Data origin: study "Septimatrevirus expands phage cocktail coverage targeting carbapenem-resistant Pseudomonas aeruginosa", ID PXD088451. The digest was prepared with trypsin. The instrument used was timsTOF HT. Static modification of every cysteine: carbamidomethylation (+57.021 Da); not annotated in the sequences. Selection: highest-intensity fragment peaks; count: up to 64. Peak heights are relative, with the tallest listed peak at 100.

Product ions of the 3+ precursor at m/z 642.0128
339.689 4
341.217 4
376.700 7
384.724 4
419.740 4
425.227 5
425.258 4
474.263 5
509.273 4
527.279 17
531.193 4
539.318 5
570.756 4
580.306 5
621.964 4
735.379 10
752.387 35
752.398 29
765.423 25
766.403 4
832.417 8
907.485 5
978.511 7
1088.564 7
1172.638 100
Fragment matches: y_3 +PPK at 341.217; y_5 +PT at 539.318; y_7 +PE at 765.423; y_9 +AA at 907.485; y_10 +A at 978.511; y_12 +PP at 1172.638; b_5 at 527.279; b_7 +PQ at 752.398; b_7 2+ at 376.700; b_8 2+ +P at 425.227; b_10 2+ +PA at 509.273; b_11 +A at 1088.564; b_12 2+ +A at 580.306; b_7-NH3 at 735.379; b_8-NH3 at 832.417
Match: KAEPTPQPPAAAPEPTPPK 0.99
PTMs: none
Precursor mass error: +3.3 ppm
Matched intensity: 77%
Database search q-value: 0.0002